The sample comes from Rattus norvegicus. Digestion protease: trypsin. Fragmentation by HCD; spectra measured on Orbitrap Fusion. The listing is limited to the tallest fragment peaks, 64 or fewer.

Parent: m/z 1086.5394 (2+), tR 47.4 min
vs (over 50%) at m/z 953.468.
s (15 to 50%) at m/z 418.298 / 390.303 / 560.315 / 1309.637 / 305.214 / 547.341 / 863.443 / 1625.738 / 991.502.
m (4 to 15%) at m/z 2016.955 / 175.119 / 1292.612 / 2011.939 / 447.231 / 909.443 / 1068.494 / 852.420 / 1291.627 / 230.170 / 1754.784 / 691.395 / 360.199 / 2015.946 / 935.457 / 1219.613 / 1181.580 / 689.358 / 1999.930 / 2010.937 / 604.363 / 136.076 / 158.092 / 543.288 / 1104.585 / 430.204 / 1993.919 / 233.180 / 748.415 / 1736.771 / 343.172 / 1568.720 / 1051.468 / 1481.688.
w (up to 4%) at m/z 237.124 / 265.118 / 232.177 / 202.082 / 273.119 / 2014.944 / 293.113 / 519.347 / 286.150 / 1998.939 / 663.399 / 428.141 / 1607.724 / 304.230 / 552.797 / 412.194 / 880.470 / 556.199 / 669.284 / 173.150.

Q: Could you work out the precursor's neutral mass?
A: The calculation (m/z − 1.00728) × 2 returns 2171.064 Da.

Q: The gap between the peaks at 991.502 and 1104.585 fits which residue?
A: Delta = 113.083; match: leucine or isoleucine (L/I) (residue mass 113.084).

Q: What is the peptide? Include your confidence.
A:
- [+304.2071]-IEGSGDQIDTYELSGGAR, high, 99%

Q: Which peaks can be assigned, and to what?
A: 953.468 (y9), 418.298 (b1), 390.303 (a1), 560.315 (y6), 1309.637 (y12), 305.214 (tag ion), 547.341 (b2), 863.443 (b6), 1625.738 (y16), 991.502 (b7), 175.119 (y1), 1292.612 (y12-NH3), 447.231 (y5), 1068.494 (y10), 852.420 (y8), 1291.627 (y12-H2O), 1754.784 (y17), 691.395 (b4), 360.199 (y4), 935.457 (y9-H2O), 1219.613 (b9), 1181.580 (y11), 689.358 (y7), 604.363 (b3), 136.076 (Y immonium), 158.092 (y1-NH3), 543.288 (y6-NH3), 1104.585 (b8), 430.204 (y5-NH3), 748.415 (b5), 1736.771 (y17-H2O), 343.172 (y4-NH3), 1568.720 (y15), 1051.468 (y10-NH3), 1481.688 (y14), 237.124 (TY-CO internal), 265.118 (TY internal), 202.082 (GSG internal), 273.119 (SGGA internal), 293.113 (YE internal), 519.347 (a2), 286.150 (y3-NH3), 663.399 (a4), 1607.724 (y16-H2O)

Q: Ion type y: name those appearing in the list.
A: y1, y4, y5, y6, y7, y8, y9, y10, y11, y12, y14, y15, y16 and y17.

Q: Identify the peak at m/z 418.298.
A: What appears at m/z 418.298 is b1, namely the first residue (I), charge 1+.

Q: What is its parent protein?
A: Dynamin-1 (Dnm1, P21575), residues 344 to 361.

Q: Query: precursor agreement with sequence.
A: The error is -1.1 ppm, given a calculated m/z of 1086.5406.